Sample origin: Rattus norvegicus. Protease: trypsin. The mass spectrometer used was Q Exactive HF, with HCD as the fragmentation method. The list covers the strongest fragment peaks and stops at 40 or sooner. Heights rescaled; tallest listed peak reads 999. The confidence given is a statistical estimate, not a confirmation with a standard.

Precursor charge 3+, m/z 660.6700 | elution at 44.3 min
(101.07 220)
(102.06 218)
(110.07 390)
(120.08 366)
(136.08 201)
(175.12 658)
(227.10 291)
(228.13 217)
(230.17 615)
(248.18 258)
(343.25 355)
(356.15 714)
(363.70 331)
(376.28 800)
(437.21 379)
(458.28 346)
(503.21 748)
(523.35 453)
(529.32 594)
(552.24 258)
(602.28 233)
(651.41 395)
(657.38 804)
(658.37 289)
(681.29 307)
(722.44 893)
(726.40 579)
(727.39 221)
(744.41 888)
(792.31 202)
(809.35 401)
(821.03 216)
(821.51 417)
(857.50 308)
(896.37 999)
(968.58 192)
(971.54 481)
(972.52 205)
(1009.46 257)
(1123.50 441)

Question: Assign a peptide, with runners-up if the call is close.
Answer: {"[TMT6plex]-LDAQSLNLSQEDFDR": "99%"}

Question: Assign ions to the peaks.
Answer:
* 175.12 = y1
* 437.21 = y3
* 552.24 = y4
* 681.29 = y5
* 809.35 = y6
* 896.37 = y7
* 1009.46 = y8
* 1123.50 = y9
* 343.25 = b1
* 458.28 = b2
* 529.32 = b3
* 657.38 = b4
* 744.41 = b5
* 857.50 = b6
* 971.54 = b7
* 792.31 = y6-NH3
* 726.40 = b5-H2O
* 228.13 = LN internal
* 101.07 = imm. Q
* 102.06 = imm. E
* 120.08 = imm. F
* 230.17 = tag ion

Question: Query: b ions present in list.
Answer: b1, b2, b3, b4, b5, b6 and b7.

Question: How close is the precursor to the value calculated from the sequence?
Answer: Error +4.2 ppm vs. calculated m/z 660.6672.